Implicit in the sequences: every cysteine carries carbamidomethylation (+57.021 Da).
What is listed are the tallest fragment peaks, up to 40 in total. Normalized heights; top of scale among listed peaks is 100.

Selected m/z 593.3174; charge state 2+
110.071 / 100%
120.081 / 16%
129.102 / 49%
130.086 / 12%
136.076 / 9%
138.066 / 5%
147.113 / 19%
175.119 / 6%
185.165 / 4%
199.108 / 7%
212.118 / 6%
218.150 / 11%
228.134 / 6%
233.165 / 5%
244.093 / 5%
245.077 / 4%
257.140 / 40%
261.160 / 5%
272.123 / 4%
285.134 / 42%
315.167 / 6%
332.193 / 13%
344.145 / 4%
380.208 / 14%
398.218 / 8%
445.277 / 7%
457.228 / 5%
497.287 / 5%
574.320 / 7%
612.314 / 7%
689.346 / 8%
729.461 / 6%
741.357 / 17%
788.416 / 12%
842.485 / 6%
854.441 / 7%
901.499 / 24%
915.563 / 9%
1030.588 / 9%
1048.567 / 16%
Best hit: HFIVDELNAK
Reliability: firm
Other possibilities: -
Calculated monoisotopic mass: 1184.6190 Da
Precursor mass error: +1.1 ppm
Backbone bonds with an ion: 9 of 9
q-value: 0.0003
Protein match: Beta-soluble NSF attachment protein (NAPB, P81126)
Protein positions: 213-222
Cleavage: one end was not made by the enzyme
Order not shown by the fragments: none
Marked peaks: 147.113: y1; 218.150: y2; 332.193: y3; 445.277: y4; 574.320: y5; 689.346: y6; 788.416: y7; 901.499: y8; 1048.567: y9; 285.134: b2; 398.218: b3; 497.287: b4; 612.314: b5; 741.357: b6; 854.441: b7; 129.102: y1-H2O; 130.086: y1-NH3; 315.167: y3-NH3; 380.208: b3-H2O; 257.140: a2; 228.134: LN internal; 233.165: FI-CO internal; 245.077: DE internal; 261.160: FI internal; 344.145: VDE internal; 457.228: IVDE internal; 110.071: H immonium; 120.081: F immonium

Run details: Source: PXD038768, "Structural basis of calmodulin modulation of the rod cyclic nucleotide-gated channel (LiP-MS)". The origin of the sample is Bos taurus. The peptides come from proteins digested with trypsin. Precursors were fragmented using HCD; instrument: Orbitrap Exploris 480.